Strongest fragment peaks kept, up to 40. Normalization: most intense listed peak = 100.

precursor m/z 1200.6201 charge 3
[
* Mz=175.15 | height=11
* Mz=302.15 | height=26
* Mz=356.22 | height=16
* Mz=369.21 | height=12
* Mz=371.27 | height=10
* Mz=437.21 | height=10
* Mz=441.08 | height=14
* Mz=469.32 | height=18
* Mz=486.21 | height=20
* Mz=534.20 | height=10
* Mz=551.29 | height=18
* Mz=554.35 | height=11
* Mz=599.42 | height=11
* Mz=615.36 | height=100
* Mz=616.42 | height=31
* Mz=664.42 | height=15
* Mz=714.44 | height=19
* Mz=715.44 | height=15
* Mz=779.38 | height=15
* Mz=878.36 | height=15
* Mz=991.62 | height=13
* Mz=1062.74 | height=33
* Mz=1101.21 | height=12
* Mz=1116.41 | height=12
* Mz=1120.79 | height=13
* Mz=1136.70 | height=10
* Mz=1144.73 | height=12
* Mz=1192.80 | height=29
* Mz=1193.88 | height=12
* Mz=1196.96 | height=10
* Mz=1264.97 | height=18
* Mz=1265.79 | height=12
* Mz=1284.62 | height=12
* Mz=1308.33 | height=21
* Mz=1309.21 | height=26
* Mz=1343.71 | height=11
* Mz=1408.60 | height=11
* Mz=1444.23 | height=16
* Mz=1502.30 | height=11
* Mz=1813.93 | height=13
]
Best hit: GDEIALDASISGSPYPTITWIKDENVIVPEEIK
ID confidence: good, 90%
Other possibilities: none found
Mods: none
Molecular formula: C162H255N37O55
Error: +2.5 ppm
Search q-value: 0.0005
Protein: Titin (TTN, Q8WZ42)
Species: Homo sapiens
Residues the ladder does not order: G1-E3, I4-A5, D7-A8, S9-I10, G12-S13, P14-Y15, P16-K22, D23-I27, P29-K33
Annotated peaks: 615.36 = y5, 1062.74 = y18^2, 616.42 = y5 13C, 1192.80 = y20^2, 302.15 = b3, 1308.33 = y23^2, 486.21 = b5, 714.44 = y6, 1264.97 = y22^2, 1284.62 = y11, 599.42 = b6, 1408.60 = y25^2, 371.27 = y3-H2O

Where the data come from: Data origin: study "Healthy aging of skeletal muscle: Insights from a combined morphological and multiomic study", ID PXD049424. The biological source of the sample is Homo sapiens. Sample details: material: skeletal muscle biopsy; clinical group: healthy (no neuromuscular disorder); extract: whole tissue protein lysate, tryptic digest. The proteins had been digested by trypsin. The peptide ions were fragmented by HCD; the mass spectrometer was Orbitrap Fusion Lumos. MS2 resolution: low (0.5 m/z tolerance).